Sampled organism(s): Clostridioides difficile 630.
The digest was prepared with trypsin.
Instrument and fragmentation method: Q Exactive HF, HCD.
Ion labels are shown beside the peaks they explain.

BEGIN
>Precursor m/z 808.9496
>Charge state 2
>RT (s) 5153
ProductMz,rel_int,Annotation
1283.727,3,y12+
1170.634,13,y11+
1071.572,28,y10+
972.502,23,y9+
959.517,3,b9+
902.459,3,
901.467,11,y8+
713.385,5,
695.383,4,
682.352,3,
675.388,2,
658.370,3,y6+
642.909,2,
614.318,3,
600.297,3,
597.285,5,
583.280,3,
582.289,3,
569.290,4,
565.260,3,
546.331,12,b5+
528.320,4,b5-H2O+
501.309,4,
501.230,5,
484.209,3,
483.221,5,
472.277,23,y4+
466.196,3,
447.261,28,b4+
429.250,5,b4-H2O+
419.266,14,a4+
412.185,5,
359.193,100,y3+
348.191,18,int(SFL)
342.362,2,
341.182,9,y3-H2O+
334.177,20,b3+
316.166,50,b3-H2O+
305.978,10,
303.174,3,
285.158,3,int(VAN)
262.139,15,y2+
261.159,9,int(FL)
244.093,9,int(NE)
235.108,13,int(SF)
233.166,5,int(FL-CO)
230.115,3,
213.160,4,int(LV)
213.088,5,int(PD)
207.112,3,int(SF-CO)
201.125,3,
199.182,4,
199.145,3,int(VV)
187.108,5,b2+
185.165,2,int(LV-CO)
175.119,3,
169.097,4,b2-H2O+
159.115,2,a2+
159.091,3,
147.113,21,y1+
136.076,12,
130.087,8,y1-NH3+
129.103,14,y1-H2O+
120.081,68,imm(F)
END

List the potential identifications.
VSFLVVANESVIPDK (confident, 99%)